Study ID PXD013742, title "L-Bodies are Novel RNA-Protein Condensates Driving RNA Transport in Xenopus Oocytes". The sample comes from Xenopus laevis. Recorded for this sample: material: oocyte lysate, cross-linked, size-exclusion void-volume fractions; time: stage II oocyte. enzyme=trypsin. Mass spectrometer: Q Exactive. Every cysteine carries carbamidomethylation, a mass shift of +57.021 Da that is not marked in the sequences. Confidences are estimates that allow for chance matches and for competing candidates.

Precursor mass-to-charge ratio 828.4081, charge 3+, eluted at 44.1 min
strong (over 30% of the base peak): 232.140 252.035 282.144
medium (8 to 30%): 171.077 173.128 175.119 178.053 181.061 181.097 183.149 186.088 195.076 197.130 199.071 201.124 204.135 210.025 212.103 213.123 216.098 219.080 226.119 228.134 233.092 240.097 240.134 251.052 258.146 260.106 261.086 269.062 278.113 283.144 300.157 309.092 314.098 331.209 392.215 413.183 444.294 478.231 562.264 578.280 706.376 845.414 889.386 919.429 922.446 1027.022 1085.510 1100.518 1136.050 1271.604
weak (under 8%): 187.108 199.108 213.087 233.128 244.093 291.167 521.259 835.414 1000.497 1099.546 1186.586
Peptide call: [Acetyl]-AVSMACARPLISVYSEKGETSGK
Chance of being right: 90%
Formula: C105H175N29O36S2; Error: -6.9 ppm; Bond coverage: 15 of 22; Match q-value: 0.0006; Protein's organism: Xenopus laevis; Order taken from the database: A1-V2, A5-R8, P9-L10, S12-V13, G22-K23
Peak assignments:
| m/z | ion |
|---|---|
| 187.11 | y2-NH3 |
| 204.14 | y2 |
| 213.12 | b2 |
| 282.14 | b3-H2O |
| 291.17 | y3 |
| 300.16 | b3 |
| 392.22 | y4 |
| 413.18 | b4-H2O |
| 521.26 | y5 |
| 578.28 | y6 |
| 706.38 | y7 |
| 835.41 | y8 |
| 889.39 | b8 |
| 922.45 | y9 |
| 1027.02 | y19++ |
| 1085.51 | y10 |
| 1099.55 | b10 |
| 1136.05 | y21++ |
| 1271.60 | y12 |